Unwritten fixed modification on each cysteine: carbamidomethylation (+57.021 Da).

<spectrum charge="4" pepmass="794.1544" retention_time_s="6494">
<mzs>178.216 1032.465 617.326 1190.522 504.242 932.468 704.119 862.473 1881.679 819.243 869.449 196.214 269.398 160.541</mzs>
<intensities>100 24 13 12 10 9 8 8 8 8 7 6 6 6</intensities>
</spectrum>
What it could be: {"EALGGINELK[GG]VFVDLASISAGENDIDVDR": "low, 60%"}
Precursor neutral mass: 3172.588 Da
Annotated peaks: 504.24 -> y4; 617.33 -> y5; 1032.47 -> y9; 1190.52 -> y11

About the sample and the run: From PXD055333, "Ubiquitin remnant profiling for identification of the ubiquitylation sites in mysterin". Material from Homo sapiens was analysed. Conditions of this sample: strain: HEK293T; material: cells; genotype: mysterin RZ finger mutant (H4509A) overexpression; extract: K-ε-GG ubiquitin remnant peptide enrichment. Protease used: trypsin. How were the spectra acquired? On Orbitrap Fusion Lumos, using HCD.